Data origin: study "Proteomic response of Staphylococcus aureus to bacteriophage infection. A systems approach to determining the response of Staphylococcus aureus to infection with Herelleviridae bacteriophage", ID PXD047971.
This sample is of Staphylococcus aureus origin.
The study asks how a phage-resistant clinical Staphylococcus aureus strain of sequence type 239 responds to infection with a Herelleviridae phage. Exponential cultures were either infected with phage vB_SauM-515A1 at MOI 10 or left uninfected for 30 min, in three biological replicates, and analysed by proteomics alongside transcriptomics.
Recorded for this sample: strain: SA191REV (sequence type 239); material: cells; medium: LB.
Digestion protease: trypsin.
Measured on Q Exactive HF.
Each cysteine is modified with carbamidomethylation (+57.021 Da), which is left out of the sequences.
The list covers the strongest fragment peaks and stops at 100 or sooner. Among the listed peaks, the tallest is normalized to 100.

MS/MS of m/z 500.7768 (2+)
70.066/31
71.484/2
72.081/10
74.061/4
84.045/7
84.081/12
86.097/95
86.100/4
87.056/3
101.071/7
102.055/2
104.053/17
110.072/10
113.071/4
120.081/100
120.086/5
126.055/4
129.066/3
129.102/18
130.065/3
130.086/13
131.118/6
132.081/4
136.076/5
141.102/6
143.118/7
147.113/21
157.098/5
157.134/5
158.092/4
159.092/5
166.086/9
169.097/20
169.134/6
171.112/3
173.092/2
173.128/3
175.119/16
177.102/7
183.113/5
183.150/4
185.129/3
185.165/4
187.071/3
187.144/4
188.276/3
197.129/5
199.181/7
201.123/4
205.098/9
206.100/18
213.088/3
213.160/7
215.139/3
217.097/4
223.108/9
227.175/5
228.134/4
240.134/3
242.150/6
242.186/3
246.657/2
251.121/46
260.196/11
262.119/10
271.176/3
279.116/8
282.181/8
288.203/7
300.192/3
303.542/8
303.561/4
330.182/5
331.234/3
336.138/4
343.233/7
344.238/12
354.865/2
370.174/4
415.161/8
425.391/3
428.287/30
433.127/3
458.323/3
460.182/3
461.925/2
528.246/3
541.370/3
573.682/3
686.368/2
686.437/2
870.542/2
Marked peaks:
y1	147.113
y2	260.196
y3	331.234
y4	428.287
y5	541.370
b4	460.182
y1-H2O	129.102
y1-NH3	130.086
y2-H2O	242.186
a1	84.045
int. IPA	282.181
immonium P	70.066
immonium K-NH3	84.081
immonium L/I	86.097
immonium N	87.056
immonium Q	101.071
immonium F	120.081
Possible peptides:
1. [-17.0265]-QSFNIPALK - 0.98
Chemical formula: C47H73N11O13
Monoisotopic mass: 999.5389 Da
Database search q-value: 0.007
Order not shown by the fragments: Q1-N4